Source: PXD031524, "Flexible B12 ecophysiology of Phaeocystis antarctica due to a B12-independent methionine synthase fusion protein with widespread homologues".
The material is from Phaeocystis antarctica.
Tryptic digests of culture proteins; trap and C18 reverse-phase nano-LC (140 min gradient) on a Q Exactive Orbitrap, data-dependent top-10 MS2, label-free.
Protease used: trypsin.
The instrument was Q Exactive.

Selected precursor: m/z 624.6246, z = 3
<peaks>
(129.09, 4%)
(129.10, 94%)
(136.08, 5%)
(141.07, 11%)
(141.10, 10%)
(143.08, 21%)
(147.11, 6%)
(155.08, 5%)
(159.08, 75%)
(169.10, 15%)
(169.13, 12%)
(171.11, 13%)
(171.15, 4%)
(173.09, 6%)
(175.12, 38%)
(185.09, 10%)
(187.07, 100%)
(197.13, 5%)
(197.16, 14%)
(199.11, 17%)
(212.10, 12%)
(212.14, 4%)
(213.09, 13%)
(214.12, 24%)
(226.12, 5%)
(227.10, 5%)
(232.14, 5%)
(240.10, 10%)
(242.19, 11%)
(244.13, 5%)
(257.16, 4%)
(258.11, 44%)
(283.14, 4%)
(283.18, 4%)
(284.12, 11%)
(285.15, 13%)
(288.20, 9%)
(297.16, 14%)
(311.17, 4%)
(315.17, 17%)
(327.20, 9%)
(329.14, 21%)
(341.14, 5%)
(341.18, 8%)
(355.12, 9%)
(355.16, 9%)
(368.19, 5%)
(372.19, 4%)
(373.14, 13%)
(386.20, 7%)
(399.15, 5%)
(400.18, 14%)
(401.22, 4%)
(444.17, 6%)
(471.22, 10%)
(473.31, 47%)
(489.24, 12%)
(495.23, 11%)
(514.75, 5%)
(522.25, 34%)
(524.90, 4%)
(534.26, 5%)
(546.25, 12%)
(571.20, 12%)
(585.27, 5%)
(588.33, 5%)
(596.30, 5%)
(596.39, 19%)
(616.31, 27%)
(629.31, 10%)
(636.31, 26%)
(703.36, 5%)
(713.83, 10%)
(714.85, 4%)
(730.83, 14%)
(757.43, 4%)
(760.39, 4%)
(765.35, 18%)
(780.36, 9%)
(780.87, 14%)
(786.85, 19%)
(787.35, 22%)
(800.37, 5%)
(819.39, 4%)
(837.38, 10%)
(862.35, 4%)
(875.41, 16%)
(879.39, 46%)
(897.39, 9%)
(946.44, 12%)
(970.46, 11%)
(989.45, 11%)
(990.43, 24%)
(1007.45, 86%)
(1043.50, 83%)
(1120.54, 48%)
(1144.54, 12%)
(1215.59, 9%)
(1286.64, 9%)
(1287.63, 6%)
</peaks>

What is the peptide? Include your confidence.
DAADAAAAATPAGDDDPTKK
Est. probability: 99%

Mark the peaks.
b2 = 187.07 | y1-18 = 129.10 | y10 = 1043.50 | a2 = 159.08 | y4 = 473.31 | b3 = 258.11 | y10^2 = 522.25 | AAA internal = 214.12 | AADA internal = 329.14 | AAAT internal = 315.17 | y8 = 875.41 | AAAA internal = 285.15 | b4 = 373.14 | y11 = 1144.54 | y9 = 946.44 | PAGDDD internal = 571.20 | b3-18 = 240.10 | b4-18 = 355.12 | y12 = 1215.59 | PTK internal = 327.20 | AATP internal = 341.18 | y1 = 147.11 | b5 = 444.17 | PAG internal = 226.12 | y6 = 703.36 | AAT internal = 244.13 | y7-18 = 800.37 | y5 = 588.33 | PAGD internal = 341.14 | y15^2 = 714.85

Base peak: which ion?
The ion b2 accounts for m/z 187.07: the first 2 residues (DA), charge 1+.

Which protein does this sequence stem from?
Uncharacterized protein (PANT1444_LOCUS9811, A0A7S0EKA1), residues 62 to 81.